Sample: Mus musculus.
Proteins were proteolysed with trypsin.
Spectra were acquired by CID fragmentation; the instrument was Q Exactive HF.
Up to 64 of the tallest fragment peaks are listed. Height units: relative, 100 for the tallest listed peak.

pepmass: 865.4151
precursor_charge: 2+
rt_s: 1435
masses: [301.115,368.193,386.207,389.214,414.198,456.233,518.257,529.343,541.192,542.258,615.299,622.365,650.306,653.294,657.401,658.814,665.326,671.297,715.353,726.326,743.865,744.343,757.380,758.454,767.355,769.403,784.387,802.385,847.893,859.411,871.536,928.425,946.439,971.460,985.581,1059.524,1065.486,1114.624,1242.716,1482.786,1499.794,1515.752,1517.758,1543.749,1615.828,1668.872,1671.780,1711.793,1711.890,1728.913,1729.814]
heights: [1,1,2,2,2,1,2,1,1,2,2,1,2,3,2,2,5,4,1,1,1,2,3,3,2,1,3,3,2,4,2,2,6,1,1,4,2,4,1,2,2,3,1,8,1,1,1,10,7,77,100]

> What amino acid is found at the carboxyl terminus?
Lysine, i.e. K.

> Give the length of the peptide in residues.
Peptide length = 16 residues.

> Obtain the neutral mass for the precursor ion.
1728.816 Da, calculated as (m/z − 1.00728) × 2.

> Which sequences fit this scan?
GEGGLQELSGHFENQK
Reliability: 0.99
Competing matches: nothing close

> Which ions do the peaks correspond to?
precursor = 1729.81, y14 = 1543.75, y8 = 946.44, y5 = 665.33, y9 = 1059.52, b7 = 671.30, y7 = 859.41, b8 = 784.39, b7-H2O = 653.29, y6 = 802.39, y11^2 = 658.81, y4 = 518.26, b6 = 542.26, b8-NH3 = 767.36, b11 = 1065.49, b5 = 414.20, y3 = 389.21, y11-NH3^2 = 650.31, y12^2 = 715.35, b4 = 301.12, y13^2 = 743.87